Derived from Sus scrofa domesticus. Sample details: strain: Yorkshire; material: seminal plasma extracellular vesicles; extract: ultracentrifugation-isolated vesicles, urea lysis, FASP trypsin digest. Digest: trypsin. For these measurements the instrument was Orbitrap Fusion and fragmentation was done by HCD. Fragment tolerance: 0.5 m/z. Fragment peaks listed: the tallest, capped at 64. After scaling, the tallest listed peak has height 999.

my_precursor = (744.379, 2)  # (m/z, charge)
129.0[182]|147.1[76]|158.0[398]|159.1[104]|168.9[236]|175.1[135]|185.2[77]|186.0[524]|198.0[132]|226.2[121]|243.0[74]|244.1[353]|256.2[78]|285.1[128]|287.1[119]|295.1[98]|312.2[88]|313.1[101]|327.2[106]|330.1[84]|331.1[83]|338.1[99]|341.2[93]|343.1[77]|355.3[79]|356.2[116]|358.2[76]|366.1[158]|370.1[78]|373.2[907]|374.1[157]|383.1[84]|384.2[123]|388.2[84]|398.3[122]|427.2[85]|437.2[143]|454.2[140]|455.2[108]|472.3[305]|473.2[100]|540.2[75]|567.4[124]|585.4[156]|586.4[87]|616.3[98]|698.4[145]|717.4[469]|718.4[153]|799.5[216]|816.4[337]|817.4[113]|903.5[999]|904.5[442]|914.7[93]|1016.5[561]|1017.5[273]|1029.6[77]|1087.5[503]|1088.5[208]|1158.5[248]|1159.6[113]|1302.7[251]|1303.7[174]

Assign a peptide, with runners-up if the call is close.
GQGSAALSVTQDPTR 0.99

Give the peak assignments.
158.0: a2
175.1: y1
186.0: b2
226.2: b3-NH3
243.0: b3
312.2: b4-H2O
313.1: b4-NH3
330.1: b4
355.3: y3-H2O
356.2: y3-NH3
373.2: y3
374.1: y3 isotope
383.1: b5-H2O
384.2: b5-NH3
454.2: b6-H2O
472.3: b6
473.2: b6 isotope
567.4: b7-H2O
585.4: b7
616.3: y5
717.4: y6
718.4: y6 isotope
799.5: y7-NH3
816.4: y7
817.4: y7 isotope
903.5: y8
904.5: y8 isotope
1016.5: y9
1017.5: y9 isotope
1087.5: y10
1088.5: y10 isotope
1158.5: y11
1159.6: y11 isotope
1302.7: y13
1303.7: y13 isotope

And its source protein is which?
3-hydroxyanthranilate 3,4-dioxygenase (A0A4X1SPF0), residues 424 to 438 (other genes whose proteins hold it: 2).

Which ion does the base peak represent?
m/z 903.5 is due to y8, that is, the last 8 residues (SVTQDPTR), charge 1+.